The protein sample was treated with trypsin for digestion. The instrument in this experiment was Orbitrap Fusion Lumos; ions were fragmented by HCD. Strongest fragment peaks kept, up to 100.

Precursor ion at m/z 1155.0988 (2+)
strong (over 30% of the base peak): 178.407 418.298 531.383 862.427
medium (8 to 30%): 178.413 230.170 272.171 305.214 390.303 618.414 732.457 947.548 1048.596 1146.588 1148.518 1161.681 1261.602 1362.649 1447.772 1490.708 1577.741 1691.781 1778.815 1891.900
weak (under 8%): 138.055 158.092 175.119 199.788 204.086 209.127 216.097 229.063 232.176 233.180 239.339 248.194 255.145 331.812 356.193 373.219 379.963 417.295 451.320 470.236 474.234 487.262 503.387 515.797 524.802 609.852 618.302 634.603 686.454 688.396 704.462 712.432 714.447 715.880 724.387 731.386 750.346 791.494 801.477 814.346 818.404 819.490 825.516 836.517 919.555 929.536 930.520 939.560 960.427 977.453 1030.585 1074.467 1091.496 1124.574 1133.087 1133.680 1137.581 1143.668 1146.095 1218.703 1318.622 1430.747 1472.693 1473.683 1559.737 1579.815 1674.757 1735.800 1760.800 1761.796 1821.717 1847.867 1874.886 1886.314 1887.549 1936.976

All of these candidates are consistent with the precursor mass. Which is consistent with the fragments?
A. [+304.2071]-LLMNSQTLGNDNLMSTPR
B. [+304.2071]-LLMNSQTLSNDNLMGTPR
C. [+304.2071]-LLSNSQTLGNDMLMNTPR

Result: C, [+304.2071]-LLSNSQTLGNDMLMNTPR. Looking at matched b and y ions, we get 10 for A, 9 for B and 28 for C.

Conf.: 99%
Matched peaks: y1-NH3 = 158.092; y1 = 175.119; internal SQ = 216.097; y2-NH3 = 255.145; y2 = 272.171; intact tag = 305.214; y3-NH3 = 356.193; y3 = 373.219; a1 = 390.303; b1 = 418.298; y4-NH3 = 470.236; y4 = 487.262; a2 = 503.387; b2 = 531.383; y5 = 618.302; b3 = 618.414; a4 = 704.462; b4-H2O = 714.447; y6 = 731.386; b4 = 732.457; a5 = 791.494; b5-H2O = 801.477; b5 = 819.490; y7 = 862.427; a6 = 919.555; b6-H2O = 929.536; b6-NH3 = 930.520; b6 = 947.548; y8-NH3 = 960.427; y8 = 977.453; b7-H2O = 1030.585; b7 = 1048.596; y9-NH3 = 1074.467; y9 = 1091.496; a8 = 1133.680; b8-H2O = 1143.668; precursor-H2O(2+) = 1146.095; precursor-NH3(2+) = 1146.588; y10 = 1148.518; b8 = 1161.681; b9 = 1218.703; y11 = 1261.602; y12 = 1362.649; b11-NH3 = 1430.747; b11 = 1447.772; y13-H2O = 1472.693; y13-NH3 = 1473.683; y13 = 1490.708; y14-H2O = 1559.737; y14 = 1577.741; y15-NH3 = 1674.757; y15 = 1691.781; y16-H2O = 1760.800; y16-NH3 = 1761.796; y16 = 1778.815; y17-NH3 = 1874.886; y17 = 1891.900; b15 = 1936.976